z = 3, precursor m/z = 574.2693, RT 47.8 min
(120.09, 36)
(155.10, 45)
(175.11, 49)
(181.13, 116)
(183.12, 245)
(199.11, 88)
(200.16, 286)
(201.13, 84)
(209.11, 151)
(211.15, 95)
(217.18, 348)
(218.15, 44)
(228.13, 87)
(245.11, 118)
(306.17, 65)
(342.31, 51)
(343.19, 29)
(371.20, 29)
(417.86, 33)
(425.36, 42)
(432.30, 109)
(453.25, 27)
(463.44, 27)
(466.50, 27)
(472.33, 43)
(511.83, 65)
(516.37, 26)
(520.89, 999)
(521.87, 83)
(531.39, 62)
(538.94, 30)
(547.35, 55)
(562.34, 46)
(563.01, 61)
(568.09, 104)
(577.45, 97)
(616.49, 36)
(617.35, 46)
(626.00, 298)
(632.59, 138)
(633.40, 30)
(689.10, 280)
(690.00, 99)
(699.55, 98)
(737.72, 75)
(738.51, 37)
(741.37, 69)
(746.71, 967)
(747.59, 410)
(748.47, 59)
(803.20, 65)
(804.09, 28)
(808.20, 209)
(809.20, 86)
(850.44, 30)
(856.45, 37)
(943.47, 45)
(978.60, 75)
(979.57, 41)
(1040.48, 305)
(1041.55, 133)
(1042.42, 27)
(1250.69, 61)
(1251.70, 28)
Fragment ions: y10(2+) 520.89, y10 1040.48, y12(2+) 626.00, b2-H2O 209.11, y10 isotope 1041.55, y4 432.30, y13(2+) 699.55, y11(2+) 577.45, a2 199.11, y7 741.37, b3-H2O 306.17, y12 1250.69, y5 547.35, y1 175.11, y9 943.47, y9(2+) 472.33, y8 856.45, immonium F 120.09, y7(2+) 371.20, y12 isotope 1251.70, b4-H2O 453.25
Possible sequences: {"EPPFPLPSDGHDGAER": "secure"}
Elemental formula: C75H109N21O26
Calculated monoisotopic mass: 1719.7853 Da
Mass error: +0.5 ppm
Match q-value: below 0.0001
Measured neutral mass: 1719.786 Da
Order taken from the database: E1-P3, G10-H11, G13-E15

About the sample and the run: Sample organism: Toxoplasma gondii. The digest was prepared with trypsin. The spectra were recorded on Orbitrap Eclipse. Fragment tolerance: 0.5 m/z.